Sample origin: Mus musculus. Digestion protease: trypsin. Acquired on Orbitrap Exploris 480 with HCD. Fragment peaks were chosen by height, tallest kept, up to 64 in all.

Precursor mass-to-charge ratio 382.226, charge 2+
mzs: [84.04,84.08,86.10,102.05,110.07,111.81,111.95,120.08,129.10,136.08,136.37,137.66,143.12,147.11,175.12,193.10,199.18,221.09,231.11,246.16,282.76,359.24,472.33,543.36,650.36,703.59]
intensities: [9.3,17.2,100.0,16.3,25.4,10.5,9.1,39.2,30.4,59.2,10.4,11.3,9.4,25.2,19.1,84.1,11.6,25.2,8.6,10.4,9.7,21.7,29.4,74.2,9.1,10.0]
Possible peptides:
#1 GYALLAR [98%]
Monoisotopic mass: 762.4388 Da
Backbone bonds with an ion: 5 of 6
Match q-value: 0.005
Measured neutral mass: 762.437 Da
Peaks accounted for: y(1) 175.12, y(2) 246.16, y(3) 359.24, y(4) 472.33, y(5) 543.36, b(2) 221.09, a(2) 193.10, imm. L/I 86.10, imm. Y 136.08